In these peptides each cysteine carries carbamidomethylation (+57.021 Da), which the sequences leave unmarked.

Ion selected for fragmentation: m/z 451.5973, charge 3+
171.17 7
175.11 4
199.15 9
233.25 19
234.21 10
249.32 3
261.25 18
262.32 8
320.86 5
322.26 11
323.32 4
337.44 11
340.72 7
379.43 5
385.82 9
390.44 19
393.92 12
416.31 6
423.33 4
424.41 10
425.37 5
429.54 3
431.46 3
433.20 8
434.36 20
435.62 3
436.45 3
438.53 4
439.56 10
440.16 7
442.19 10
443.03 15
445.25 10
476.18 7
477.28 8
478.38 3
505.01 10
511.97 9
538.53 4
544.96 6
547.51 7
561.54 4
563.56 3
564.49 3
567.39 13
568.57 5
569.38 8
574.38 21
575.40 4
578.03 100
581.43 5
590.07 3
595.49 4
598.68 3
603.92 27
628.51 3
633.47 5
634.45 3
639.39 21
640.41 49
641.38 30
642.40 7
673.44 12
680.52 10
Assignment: VVPAAELVNEAIK, probability 90%
Modified residues: none
Precursor mass error: -0.8 ppm
Intensity explained: 38%
Protein match: Enoyl-CoA hydratase, mitochondrial (A0A8W8ICD2)
Location: 218-230
Precursor neutral mass: 1351.770 Da
Order taken from the database: P3-E6, N9-E10, A11-I12
Matched peaks: 574.38 y5; 673.44 y6 +V; 337.44 y6++; 393.92 y7++ +L; 578.03 y11++; 199.15 b2 +VV; 567.39 b6; 680.52 b7 +L; 390.44 b8++ +V; 511.97 b10++ +NE; 603.92 b12++ +AI; 171.17 a2; 568.57 b6 M+1; 575.40 y5 M+1

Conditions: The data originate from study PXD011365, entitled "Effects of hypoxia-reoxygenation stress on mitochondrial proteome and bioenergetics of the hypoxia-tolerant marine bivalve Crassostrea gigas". The sample derives from Magallana gigas. Conditions of this sample: material: gill mitochondria; extract: phosphoprotein-enriched mitochondrial proteins. Proteolysis was carried out with trypsin. Expect fragment mass errors of up to 0.5 m/z.